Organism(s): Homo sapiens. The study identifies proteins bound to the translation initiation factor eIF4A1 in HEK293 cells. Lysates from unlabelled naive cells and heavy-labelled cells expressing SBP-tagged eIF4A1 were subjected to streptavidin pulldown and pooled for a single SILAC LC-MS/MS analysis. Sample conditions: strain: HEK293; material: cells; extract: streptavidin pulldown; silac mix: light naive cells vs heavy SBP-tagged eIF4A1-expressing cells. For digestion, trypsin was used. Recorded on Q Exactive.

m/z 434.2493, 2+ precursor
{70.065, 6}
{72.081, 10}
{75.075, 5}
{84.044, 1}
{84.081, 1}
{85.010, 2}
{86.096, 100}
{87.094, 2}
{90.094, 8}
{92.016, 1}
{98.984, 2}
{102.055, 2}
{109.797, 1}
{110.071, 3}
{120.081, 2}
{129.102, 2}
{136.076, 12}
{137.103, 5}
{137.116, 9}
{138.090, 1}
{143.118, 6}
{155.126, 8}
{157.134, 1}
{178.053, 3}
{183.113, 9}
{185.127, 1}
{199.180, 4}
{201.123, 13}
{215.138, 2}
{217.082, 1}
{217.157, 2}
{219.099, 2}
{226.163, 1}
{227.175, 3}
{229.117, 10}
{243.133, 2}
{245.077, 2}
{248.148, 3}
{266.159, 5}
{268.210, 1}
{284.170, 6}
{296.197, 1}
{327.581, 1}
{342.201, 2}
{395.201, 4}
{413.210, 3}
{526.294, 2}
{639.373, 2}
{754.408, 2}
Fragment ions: imm L/I 86.096 | a2 201.123 | b2 229.117 | y1-H2O 137.116 | y1 155.126 | y2 284.170 | y2-H2O 266.159 | y3-H2O 395.201 | internal-LL-CO 199.180 | internal-LL 227.175 | y3 413.210 | y4 526.294 | internal-LE 243.133 | imm E 102.055 | b3 342.201 | y5 639.373 | internal-LE-CO 215.138 | y6 754.408 | imm E-H2O 84.044
Ranking:
* LDLLEEK(+8.01) (prob. 0.99)
Modified residues: a heavy SILAC label on K7; Precursor error: -0.0 ppm; Intensity explained: 65%; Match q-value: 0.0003; Protein match: Acetyl-CoA carboxylase 1 (ACACA, Q13085); Position in protein: 39-45; Species: Homo sapiens; Observed mass: 866.484 Da; Residues whose order the peaks leave open: none